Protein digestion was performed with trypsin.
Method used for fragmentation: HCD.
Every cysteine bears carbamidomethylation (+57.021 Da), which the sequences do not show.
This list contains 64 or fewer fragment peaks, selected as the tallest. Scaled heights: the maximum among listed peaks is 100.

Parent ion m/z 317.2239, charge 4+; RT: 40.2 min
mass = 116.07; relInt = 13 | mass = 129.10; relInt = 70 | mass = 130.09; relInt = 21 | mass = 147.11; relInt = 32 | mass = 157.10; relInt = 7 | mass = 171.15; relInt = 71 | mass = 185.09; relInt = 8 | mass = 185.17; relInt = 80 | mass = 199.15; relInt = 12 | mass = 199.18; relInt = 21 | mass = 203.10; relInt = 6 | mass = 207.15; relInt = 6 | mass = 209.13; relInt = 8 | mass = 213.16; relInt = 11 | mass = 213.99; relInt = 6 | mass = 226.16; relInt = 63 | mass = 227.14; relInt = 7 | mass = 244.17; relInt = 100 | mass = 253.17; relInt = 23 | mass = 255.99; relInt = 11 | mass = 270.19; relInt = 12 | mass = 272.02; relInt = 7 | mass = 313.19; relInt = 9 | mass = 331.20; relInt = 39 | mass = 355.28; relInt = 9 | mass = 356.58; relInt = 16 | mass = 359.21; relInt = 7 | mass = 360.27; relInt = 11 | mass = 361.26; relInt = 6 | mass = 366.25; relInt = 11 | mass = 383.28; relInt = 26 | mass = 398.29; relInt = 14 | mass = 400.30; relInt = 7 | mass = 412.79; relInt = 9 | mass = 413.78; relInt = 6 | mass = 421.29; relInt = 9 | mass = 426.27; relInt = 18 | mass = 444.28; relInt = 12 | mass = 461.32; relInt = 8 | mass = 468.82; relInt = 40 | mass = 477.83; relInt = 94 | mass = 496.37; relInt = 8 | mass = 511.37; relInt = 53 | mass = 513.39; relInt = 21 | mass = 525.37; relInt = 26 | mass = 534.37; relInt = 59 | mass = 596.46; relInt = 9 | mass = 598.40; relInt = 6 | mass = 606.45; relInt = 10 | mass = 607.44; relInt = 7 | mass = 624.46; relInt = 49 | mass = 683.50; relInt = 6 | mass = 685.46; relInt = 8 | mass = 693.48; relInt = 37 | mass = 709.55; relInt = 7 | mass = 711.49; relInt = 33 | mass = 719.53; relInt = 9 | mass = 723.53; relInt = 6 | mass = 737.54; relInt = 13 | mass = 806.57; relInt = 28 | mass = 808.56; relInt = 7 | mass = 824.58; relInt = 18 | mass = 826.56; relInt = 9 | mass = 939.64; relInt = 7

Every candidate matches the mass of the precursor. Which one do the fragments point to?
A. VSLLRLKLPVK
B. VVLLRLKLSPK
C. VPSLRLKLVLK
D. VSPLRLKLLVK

B: VVLLRLKLSPK. Count the b and y ions that match: 1 for A, 10 for B, 1 for C and 1 for D.

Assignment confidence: 99%
Assigned peaks: {"y1": 147.11, "y2": 244.17, "y3": 331.20, "y4": 444.28, "y6": 685.46, "y7++": 421.29, "y8++": 477.83, "y9++": 534.37, "y9+++": 356.58, "b2": 199.15, "y1-H2O": 129.10, "y1-NH3": 130.09, "y2-H2O": 226.16, "y3-H2O": 313.19, "y3-H2O++": 157.10, "y4-H2O": 426.27, "y8-H2O++": 468.82, "y9-H2O++": 525.37, "a2": 171.15, "int SP": 185.09, "int VL-CO": 185.17, "int VL": 213.16, "int LR": 270.19, "int LLR": 383.28, "int RLK": 398.29, "int LLRL": 496.37, "int LRLK": 511.37}